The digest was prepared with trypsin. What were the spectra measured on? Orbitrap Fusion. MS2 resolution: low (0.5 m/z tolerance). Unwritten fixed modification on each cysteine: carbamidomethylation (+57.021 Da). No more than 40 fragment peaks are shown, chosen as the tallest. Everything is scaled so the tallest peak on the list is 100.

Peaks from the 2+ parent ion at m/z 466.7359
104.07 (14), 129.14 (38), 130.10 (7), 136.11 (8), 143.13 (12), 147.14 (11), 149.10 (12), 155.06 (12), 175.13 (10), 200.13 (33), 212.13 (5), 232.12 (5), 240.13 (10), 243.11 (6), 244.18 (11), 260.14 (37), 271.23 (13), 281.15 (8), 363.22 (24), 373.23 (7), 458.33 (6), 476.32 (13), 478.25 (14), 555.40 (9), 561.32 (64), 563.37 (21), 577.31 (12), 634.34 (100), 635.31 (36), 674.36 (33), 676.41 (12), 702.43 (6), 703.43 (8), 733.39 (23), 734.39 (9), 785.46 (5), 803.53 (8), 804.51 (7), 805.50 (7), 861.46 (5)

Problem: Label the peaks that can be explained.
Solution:
175.13	y1 +R
232.12	y2 +G
363.22	y3 +M
478.25	y4 +D
577.31	y5 +V
634.34	y6 +G
733.39	y7 +V
861.46	y9 +GA
129.14	b2 +AG
200.13	b3 +A
281.15	b4-18
271.23	a4
104.07	Imm-M
635.31	y6 M+1
734.39	y7 M+1

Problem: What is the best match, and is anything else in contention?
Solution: AGAVGVDMGR
Reliability: 0.99
Other candidates: none

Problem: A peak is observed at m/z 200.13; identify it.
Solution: The m/z 200.13 peak is b3, meaning the first 3 residues (AGA), charge 1+.

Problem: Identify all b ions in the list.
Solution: b2 and b3.